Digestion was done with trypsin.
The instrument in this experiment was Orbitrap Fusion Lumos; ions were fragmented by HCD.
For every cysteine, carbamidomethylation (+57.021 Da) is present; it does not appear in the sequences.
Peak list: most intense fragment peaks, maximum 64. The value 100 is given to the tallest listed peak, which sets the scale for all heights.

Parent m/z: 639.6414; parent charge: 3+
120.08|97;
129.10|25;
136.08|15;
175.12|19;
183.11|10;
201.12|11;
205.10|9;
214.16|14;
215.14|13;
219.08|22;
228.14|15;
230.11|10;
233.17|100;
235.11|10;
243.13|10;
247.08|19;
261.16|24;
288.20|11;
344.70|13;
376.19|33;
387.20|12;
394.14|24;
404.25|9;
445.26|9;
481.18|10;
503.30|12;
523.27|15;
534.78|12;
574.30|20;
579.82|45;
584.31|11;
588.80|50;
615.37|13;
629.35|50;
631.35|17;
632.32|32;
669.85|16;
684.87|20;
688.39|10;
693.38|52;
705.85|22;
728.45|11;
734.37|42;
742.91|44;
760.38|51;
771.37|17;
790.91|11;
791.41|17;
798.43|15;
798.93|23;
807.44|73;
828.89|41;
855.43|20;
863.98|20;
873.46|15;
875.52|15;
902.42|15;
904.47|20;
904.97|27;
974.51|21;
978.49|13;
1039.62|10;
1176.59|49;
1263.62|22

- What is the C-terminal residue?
  Lysine, written K.

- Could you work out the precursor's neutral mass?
  M = (m/z − 1.00728) × 3 = 1915.902 Da.

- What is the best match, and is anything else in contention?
  LFDMFSPTSTEAWKEK, 99%

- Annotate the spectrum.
  F immonium 120.08 | y1-H2O 129.10 | a2 233.17 | b2 261.16 | b3 376.19 | internal-FDM 394.14 | y3 404.25 | internal-DMFS 481.18 | y10++ 588.80 | y11++ 632.32 | y12++ 705.85 | y13++ 771.37 | y14++ 828.89 | y15++ 902.42 | y8 978.49 | y10 1176.59 | y11 1263.62

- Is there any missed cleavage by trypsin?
  1, on the C-terminal side of K14.

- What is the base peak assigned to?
  The ion a2 gives the peak at m/z 233.17; it corresponds to the first 2 residues (LF), charge 1+, minus CO.

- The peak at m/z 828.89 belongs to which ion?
  At m/z 828.89: y14++, corresponding to the last 14 residues (DMFSPTSTEAWKEK), charge 2+.

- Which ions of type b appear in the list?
  b2 and b3.